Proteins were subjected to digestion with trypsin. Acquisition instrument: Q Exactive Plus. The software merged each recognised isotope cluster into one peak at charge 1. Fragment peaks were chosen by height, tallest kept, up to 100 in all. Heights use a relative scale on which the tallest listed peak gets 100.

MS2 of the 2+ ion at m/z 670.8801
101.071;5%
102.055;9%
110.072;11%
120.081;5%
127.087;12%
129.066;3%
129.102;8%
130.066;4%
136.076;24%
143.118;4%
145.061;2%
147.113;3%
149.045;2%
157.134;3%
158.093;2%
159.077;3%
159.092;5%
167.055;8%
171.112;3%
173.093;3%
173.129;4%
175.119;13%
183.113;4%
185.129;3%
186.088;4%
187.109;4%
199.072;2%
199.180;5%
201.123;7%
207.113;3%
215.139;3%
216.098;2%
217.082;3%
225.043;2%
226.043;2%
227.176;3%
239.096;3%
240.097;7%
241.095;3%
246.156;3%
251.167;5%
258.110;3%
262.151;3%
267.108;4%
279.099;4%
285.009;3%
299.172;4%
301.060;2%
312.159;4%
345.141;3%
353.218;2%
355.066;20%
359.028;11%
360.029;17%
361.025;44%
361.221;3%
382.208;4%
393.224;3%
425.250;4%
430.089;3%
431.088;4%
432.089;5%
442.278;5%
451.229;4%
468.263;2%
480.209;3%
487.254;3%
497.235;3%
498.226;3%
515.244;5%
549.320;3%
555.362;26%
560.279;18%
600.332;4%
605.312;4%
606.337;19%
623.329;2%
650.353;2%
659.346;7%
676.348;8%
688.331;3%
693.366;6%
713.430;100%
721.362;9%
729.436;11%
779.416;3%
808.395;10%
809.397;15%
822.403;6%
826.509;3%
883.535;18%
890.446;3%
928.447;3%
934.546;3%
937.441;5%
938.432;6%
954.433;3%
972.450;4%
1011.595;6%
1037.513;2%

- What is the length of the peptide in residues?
  A total of 13 residues.

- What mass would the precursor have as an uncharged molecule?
  Taking the proton mass 1.00728 off the m/z and then multiplying by 2 gives 1339.746 Da.

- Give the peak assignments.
  175.12 y1, 262.15 y2, 361.22 y3, 713.43 y7, 826.51 y8, 883.54 y9, 442.28 y9 2+, 1011.60 y10, 201.12 b2, 515.24 b5, 158.09 y1-NH3, 183.11 b2-H2O, 312.16 b3-H2O, 497.24 b5-H2O, 498.23 b5-NH3, 173.13 a2, 487.25 a5, 299.17 internal-QGI, 345.14 internal-SEQ, 353.22 internal-IPAA, 101.07 imm Q, 102.06 imm E

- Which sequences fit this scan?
  LSEQGIPAAIVSR 0.99

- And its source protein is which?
  Lysine decarboxylase LdcA (ldcA, Q9I2S7), residues 541 to 553.

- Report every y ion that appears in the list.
  y1, y2, y3, y7, y8, y9 and y10.

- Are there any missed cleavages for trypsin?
  Zero.